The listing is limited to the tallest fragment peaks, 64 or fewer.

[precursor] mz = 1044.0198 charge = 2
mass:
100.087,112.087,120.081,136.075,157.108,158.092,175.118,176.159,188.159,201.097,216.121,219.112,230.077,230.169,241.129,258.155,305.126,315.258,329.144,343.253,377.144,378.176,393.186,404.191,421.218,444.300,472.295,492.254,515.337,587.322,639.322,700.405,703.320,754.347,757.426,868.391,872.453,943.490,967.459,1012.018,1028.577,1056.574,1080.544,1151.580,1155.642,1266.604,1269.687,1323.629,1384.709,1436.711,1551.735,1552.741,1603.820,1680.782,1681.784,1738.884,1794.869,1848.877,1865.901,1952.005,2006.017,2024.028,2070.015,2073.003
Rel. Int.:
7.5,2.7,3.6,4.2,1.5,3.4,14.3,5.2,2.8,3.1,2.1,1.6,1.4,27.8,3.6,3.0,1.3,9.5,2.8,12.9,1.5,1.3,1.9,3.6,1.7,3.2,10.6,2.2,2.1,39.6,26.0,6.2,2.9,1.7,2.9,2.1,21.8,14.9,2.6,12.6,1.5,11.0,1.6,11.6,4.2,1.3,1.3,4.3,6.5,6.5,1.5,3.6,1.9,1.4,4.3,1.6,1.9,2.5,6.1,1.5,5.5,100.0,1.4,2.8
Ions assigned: 175.118 -> y1 +R, 703.320 -> y5, 343.253 -> b1 +[TMT6plex]-L, 472.295 -> b2 +E, 587.322 -> b3 +D, 700.405 -> b4 +L, 757.426 -> b5 +G, 872.453 -> b6 +D, 943.490 -> b7 +A, 1056.574 -> b8 +I, 1155.642 -> b9 +V, 1269.687 -> b10 +N, 1384.709 -> b11 +D, 157.108 -> y1-18, 158.092 -> y1-17, 258.155 -> y2-64, 305.126 -> y2-17, 421.218 -> y3-64, 492.254 -> y4-64, 639.322 -> y5-64, 754.347 -> y6-64, 868.391 -> y7-64, 967.459 -> y8-64, 1080.544 -> y9-64, 1151.580 -> y10-64, 1266.604 -> y11-64, 1323.629 -> y12-64, 1436.711 -> y13-64, 1551.735 -> y14-64, 1680.782 -> y15-64, 315.258 -> a1, 444.300 -> a2, 1028.577 -> a8, 1012.018 -> precursor-64^2, 329.144 -> int. VND, 377.144 -> int. NDF, 112.087 -> imm R-17, 120.081 -> imm F, 136.075 -> imm Y, 230.169 -> whole tag
ID: [TMT6plex]-LEDLGDAIVNDFAYM[Oxidation]R (99%)
Chemical formula: C89[13C]4H144N21[15N]O30S | Precursor mass error: +0.3 ppm | Explained intensity: 63% | Cleavages seen: 12 of 15 | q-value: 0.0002 | From protein: GOLD domain-containing protein (NEMVEDRAFT_v1g185723, A7S4Z3) | Order taken from the database: F12-M15

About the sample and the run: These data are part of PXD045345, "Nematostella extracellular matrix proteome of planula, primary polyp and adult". The sample analysed here came from Nematostella vectensis. Conditions of this sample: material: decellularized mesoglea (extracellular matrix). Cleaved with trypsin. Instrument for these spectra: Q Exactive.